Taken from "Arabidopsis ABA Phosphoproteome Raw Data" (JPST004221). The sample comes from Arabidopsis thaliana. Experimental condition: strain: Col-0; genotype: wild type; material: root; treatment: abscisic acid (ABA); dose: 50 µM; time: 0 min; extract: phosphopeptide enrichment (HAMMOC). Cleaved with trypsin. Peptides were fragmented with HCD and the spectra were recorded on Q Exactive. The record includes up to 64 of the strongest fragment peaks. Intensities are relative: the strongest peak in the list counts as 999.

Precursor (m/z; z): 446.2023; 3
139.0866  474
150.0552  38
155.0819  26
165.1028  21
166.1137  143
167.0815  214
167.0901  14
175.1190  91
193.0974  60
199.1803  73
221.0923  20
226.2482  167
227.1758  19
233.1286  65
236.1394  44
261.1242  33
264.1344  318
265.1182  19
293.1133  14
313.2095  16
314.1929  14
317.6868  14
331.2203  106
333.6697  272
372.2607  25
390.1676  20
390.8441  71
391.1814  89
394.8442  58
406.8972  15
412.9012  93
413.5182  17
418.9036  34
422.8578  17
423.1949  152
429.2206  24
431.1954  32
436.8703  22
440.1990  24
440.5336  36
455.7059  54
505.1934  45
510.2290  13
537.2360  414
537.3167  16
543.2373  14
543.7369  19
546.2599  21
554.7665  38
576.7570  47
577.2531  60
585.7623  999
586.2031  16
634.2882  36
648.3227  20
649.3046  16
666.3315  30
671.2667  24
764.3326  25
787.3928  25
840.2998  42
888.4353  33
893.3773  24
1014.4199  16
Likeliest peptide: S(-h2o)PPYEDGYDRR - good, 90%
Mods: dehydration on S1
Error: +0.5 ppm
Backbone bonds with an ion: 8 of 10
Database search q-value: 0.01
Order taken from the database: G7-D9
Marked peaks:
139.0866  474 "a_2"
150.0552  38 "n/a"
155.0819  26 "n/a"
165.1028  21 "n/a"
166.1137  143 "y_2^2+"
167.0815  214 "b_2"
167.0901  14 "n/a"
175.1190  91 "y_1"
193.0974  60 "int GY-CO"
199.1803  73 "n/a"
221.0923  20 "int GY"
226.2482  167 "n/a"
227.1758  19 "n/a"
233.1286  65 "int PY-CO"
236.1394  44 "a_3"
261.1242  33 "int PY"
264.1344  318 "b_3"
265.1182  19 "int YE-CO"
293.1133  14 "int YE"
313.2095  16 "y_2-H2O"
314.1929  14 "y_2-NH3"
317.6868  14 "n/a"
331.2203  106 "y_2"
333.6697  272 "y_5^2+"
372.2607  25 "n/a"
390.1676  20 "int PYE"
390.8441  71 "y_9^3+"
391.1814  89 "y_6^2+"
394.8442  58 "n/a"
406.8972  15 "n/a"
412.9012  93 "n/a"
413.5182  17 "n/a"
418.9036  34 "n/a"
422.8578  17 "n/a"
423.1949  152 "y_10^3+"
429.2206  24 "y_3-NH3"
431.1954  32 "n/a"
436.8703  22 "n/a"
440.1990  24 "precursor-H2O^3+"
440.5336  36 "precursor-H2O^3+ isotope"
455.7059  54 "y_7^2+"
505.1934  45 "int PYED"
510.2290  13 "n/a"
537.2360  414 "y_8^2+"
537.3167  16 "n/a"
543.2373  14 "n/a"
543.7369  19 "n/a"
546.2599  21 "n/a"
554.7665  38 "n/a"
576.7570  47 "y_9-H2O^2+"
577.2531  60 "y_9-NH3^2+"
585.7623  999 "y_9^2+"
586.2031  16 "n/a"
634.2882  36 "y_10^2+"
648.3227  20 "y_5-H2O"
649.3046  16 "y_5-NH3"
666.3315  30 "y_5"
671.2667  24 "b_6"
764.3326  25 "y_6-NH3"
787.3928  25 "n/a"
840.2998  42 "n/a"
888.4353  33 "n/a"
893.3773  24 "y_7-NH3"
1014.4199  16 "n/a"